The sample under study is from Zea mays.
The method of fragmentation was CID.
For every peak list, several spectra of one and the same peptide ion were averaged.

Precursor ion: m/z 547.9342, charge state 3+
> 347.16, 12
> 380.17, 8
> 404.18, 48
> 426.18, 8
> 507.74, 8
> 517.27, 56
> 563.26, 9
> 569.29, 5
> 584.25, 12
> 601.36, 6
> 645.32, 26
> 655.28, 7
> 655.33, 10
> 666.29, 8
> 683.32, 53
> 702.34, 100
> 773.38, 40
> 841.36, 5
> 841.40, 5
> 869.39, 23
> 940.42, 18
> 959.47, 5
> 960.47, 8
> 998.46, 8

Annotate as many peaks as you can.
347.16 (y3), 380.17 (b4), 404.18 (y4), 426.18 (b8-H2O 2+), 517.27 (y5), 563.26 (b11 2+), 584.25 (b6), 645.32 (y6), 655.33 (a7), 666.29 (b7-NH3), 683.32 (b7), 702.34 (y7), 773.38 (y8), 841.40 (a8), 869.39 (b8), 940.42 (b9), 959.47 (y9)

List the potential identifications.
GGHQFGVWAGQLGDGR (confident)

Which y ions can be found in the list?
y3, y4, y5, y6, y7, y8 and y9.